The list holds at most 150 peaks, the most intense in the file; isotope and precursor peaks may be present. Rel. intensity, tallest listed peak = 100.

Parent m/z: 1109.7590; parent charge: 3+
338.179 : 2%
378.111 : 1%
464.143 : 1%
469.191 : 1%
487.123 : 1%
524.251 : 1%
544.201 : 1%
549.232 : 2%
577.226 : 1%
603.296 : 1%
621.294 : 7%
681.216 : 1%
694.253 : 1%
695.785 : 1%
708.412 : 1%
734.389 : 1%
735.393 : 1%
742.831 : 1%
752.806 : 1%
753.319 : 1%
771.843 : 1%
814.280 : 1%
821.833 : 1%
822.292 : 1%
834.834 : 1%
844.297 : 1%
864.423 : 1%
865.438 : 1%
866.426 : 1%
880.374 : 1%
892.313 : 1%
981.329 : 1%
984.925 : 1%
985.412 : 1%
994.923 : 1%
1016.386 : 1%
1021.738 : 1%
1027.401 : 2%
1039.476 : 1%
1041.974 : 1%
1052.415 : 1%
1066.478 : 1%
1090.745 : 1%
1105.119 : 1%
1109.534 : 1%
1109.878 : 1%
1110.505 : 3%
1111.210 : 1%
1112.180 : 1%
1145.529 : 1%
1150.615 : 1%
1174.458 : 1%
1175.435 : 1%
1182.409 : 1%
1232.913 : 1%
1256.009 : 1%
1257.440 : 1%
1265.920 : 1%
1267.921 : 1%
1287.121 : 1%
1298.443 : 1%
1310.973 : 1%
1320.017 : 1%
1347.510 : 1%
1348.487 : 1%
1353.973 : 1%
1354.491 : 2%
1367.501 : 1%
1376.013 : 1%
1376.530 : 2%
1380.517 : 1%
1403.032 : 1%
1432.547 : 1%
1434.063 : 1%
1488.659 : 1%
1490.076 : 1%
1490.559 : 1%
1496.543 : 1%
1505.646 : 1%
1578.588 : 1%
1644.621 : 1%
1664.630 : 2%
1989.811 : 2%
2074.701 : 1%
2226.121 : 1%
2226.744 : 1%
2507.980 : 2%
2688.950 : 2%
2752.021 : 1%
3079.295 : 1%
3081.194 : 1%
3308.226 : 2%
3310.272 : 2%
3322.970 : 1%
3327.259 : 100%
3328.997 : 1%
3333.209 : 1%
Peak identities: 338.179 [y2]; 464.143 [b4]; 524.251 [y4]; 549.232 [a5]; 577.226 [b5]; 603.296 [y5-H2O]; 621.294 [y5]; 734.389 [y6]; 752.806 [y13++]; 981.329 [b8]; 994.923 [y17++]; 1027.401 [y26+++]; 1367.501 [y23-NH3++]; 1376.013 [y23++]; 1432.547 [y24++]; 1490.076 [y25++]; 1664.630 [y14]; 2688.950 [b23-H2O]
Assignment: SC(cam)TDIDEC(cam)EDNPNIC(cam)DGGQC(cam)TNIPGEYR plus a potassium ion in place of a proton (+37.956 Da), site not determined
Certainty: 0.40
Observed mass: 3326.255 Da

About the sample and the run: The specimen is from Mus musculus. Sample details: material: sperm from caudal epididymis; time: 8 weeks old; multiplexed genotypes: Tmem232 knockout and wild type. Enzyme: trypsin. The mass spectrometer was timsTOF Pro. Charge deconvolution was applied to those fragments whose charge was readable.